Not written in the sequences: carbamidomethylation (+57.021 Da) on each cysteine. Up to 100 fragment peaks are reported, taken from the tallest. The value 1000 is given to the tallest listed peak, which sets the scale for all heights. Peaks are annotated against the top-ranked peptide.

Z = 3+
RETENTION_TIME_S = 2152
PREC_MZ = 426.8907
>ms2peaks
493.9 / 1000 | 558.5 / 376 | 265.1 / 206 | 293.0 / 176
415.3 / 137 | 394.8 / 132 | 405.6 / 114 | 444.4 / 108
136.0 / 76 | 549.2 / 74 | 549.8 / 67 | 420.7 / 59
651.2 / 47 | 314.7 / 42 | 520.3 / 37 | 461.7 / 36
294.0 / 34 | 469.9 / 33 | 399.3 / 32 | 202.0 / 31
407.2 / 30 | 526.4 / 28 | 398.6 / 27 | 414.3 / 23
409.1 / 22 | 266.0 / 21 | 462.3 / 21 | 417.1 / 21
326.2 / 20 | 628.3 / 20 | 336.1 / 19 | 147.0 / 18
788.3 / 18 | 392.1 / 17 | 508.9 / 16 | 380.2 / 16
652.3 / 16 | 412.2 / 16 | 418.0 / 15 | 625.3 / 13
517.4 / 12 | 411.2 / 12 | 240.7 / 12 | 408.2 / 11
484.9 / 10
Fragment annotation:
| m/z | ion |
|---|---|
| 407.2 | y(3) +LM[Oxidation]K |
| 520.3 | y(4) +L |
| 651.2 | y(5) +M |
| 788.3 | y(6) +H |
| 394.8 | y(6)++ |
| 444.4 | y(7)++ +V |
| 493.9 | y(8)++ +V |
| 558.5 | y(9)++ +E |
| 293.0 | b(2) +YE |
| 628.3 | b(5) +VVH |
| 314.7 | b(5)++ |
| 549.2 | y(9)-H2O++ |
| 265.1 | a(2) |
| 408.2 | y(3) iso1 |
| 652.3 | y(5) iso1 |
Peptide: YEVVHMLLM[Oxidation]K
Probability correct: 99%
Close rivals: n/a
Share of listed intensity explained: 70% | Backbone bonds with an ion: 7 of 9 | Precursor neutral mass: 1277.650 Da | Order taken from the database: L8-K10

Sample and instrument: Instrument = Orbitrap Fusion ETD; fragmentation = CID. Fragment masses are of low resolution, good to about 0.5 m/z. Sample: chemically synthesised peptides.